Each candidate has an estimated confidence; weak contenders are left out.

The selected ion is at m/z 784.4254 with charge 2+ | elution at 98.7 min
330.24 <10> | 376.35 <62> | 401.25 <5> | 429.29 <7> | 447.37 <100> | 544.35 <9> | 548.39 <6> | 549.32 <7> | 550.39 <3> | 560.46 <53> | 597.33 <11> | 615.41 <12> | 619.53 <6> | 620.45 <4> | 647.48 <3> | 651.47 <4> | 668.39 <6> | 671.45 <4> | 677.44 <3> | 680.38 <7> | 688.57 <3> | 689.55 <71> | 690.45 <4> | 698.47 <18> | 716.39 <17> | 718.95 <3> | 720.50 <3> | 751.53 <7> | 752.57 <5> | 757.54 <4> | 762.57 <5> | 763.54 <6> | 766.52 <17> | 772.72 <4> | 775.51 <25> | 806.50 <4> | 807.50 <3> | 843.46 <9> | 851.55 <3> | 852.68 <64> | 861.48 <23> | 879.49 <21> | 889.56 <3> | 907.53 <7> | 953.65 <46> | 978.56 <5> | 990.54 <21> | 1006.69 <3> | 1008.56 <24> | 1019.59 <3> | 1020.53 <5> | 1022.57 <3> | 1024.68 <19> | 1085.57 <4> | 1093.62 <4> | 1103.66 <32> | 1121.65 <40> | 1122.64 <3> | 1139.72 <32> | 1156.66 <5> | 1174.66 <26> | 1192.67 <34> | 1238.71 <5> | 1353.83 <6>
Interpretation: TLDVDATYEIAK[TMT6plex] - 0.99
Mods: a TMT 6/10/11-plex tag on K12 | Precursor error: +1.2 ppm | Backbone bonds with an ion: 10 of 11 | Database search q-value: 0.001 | Protein match: DNA ligase 1 (LIG1, P18858) | Position in protein: 726-737 | Protein's organism: Homo sapiens | Measured neutral mass: 1566.836 Da | Residues the ladder does not order: T1-L2
Fragment annotation: [(330.24, "b3"), (376.35, "y1"), (401.25, "a4"), (429.29, "b4"), (447.37, "y2"), (544.35, "b5"), (560.46, "y3"), (597.33, "b6-H2O"), (615.41, "b6"), (671.45, "y4-H2O"), (677.44, "y10++"), (689.55, "y4"), (690.45, "y4 iso1"), (698.47, "b7-H2O"), (716.39, "b7"), (775.51, "p-H2O++"), (851.55, "a8"), (852.68, "y5"), (861.48, "b8-H2O"), (879.49, "b8"), (953.65, "y6"), (990.54, "b9-H2O"), (1006.69, "y7-H2O"), (1008.56, "b9"), (1024.68, "y7"), (1093.62, "a10"), (1103.66, "b10-H2O"), (1121.65, "b10"), (1139.72, "y8"), (1174.66, "b11-H2O"), (1192.67, "b11"), (1238.71, "y9"), (1353.83, "y10")]

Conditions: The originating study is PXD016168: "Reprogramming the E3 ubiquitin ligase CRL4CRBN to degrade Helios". The sample analysed here came from Homo sapiens. Recorded for this sample: run type: fraction series; strain: Jurkat; material: cells; health: T-cell acute lymphoblastic leukemia cell line; time: 4 hours; tmt channels: vehicle (DMSO) x3, ALV1 1 µM, ALV2 1 µM; fraction: 20. Digestion of the proteins employed trypsin. Spectra were acquired by CID fragmentation; the instrument was Orbitrap Fusion Lumos. Expect fragment mass errors of up to 0.5 m/z.